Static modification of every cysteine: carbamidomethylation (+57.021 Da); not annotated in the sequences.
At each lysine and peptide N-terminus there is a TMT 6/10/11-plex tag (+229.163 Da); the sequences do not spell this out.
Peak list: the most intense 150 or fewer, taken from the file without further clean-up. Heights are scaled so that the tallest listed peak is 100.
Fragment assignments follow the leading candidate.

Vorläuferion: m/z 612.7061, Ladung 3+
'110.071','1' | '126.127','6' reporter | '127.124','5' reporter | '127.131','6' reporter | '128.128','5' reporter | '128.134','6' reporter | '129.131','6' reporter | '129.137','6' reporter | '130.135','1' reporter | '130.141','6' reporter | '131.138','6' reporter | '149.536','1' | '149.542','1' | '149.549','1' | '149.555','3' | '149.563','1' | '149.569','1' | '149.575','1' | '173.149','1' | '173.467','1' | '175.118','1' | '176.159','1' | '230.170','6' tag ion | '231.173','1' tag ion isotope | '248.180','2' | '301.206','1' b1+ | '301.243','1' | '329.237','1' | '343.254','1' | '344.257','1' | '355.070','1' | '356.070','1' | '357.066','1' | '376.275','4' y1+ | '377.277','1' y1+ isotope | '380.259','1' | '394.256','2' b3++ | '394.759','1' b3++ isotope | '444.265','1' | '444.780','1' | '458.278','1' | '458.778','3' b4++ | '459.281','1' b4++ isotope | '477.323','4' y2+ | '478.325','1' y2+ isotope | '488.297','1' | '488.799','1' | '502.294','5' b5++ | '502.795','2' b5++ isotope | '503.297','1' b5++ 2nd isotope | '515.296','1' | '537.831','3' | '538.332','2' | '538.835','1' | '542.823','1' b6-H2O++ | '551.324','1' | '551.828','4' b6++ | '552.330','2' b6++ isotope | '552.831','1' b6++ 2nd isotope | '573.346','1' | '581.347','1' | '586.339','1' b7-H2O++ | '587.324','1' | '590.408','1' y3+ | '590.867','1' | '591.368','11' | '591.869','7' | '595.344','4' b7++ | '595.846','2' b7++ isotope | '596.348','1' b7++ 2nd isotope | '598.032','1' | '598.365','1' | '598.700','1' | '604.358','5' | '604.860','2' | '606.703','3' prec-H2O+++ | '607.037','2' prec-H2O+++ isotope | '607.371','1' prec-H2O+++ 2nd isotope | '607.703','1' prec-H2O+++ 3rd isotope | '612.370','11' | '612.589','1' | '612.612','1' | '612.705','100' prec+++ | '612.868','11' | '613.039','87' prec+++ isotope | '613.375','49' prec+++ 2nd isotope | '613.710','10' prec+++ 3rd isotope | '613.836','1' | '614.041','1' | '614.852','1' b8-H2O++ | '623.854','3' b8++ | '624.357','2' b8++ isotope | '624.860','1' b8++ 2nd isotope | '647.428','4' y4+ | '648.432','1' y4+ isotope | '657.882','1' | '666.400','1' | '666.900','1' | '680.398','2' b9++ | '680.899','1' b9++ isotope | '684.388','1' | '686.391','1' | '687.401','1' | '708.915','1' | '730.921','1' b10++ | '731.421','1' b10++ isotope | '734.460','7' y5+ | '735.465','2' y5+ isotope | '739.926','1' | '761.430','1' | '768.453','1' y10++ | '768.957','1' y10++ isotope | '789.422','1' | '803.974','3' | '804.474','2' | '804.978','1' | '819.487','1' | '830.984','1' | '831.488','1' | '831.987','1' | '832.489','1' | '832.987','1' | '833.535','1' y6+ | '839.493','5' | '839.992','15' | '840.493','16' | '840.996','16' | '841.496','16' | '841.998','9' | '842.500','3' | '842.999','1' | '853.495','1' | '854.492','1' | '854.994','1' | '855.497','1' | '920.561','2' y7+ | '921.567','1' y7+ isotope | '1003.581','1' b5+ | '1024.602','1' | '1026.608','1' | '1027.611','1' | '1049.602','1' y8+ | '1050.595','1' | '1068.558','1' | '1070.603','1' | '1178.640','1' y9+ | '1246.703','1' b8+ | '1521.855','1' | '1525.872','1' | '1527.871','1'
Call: AKEQ[Deamidated]SVSGLTK
Confidence in the match: firm
PTMs: deamidation on Q4; Share of listed intensity explained: 67%; Cleavages seen: 10 of 10; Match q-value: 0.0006; Taxon: Chaetomium thermophilum

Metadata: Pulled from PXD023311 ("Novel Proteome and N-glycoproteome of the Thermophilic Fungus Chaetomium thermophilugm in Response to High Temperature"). The sample is from Thermochaetoides thermophila. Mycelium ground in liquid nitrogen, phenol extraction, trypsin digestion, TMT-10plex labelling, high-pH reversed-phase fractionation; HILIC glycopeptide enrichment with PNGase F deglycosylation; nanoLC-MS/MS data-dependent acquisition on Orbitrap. Recorded for this sample: strain: CGMCC 3.17990; material: mycelium; medium: CCM medium; time: 3 days growth; temperature: 30, 50 and 55 °C mixed in one TMT set; fraction: 3. The digesting enzyme was trypsin. Instrument and fragmentation method: Q Exactive Plus, HCD.